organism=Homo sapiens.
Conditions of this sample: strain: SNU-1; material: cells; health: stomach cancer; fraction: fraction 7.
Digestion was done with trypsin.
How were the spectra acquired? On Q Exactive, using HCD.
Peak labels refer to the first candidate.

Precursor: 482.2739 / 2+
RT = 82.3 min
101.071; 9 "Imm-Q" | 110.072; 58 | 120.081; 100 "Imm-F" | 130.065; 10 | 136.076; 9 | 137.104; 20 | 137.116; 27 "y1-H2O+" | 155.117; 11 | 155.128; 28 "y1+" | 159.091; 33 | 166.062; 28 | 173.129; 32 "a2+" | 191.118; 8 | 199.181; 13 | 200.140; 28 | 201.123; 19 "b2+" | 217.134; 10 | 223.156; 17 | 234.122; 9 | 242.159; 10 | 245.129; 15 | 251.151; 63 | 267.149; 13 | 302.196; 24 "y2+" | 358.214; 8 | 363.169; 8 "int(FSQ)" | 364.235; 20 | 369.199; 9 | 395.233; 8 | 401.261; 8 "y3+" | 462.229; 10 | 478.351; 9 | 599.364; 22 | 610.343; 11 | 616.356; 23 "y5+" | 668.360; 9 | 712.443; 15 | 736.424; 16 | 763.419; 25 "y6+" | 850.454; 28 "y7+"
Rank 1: LSFSQVFK[Label:13C(6)15N(2)] [0.99]
Cleavages seen: 6 of 7
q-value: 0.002
Protein match: Anaphase-promoting complex subunit 5 (ANAPC5, Q9UJX4)
Position in protein: 146-153
Species: Homo sapiens
Residues whose order the peaks leave open: S4-Q5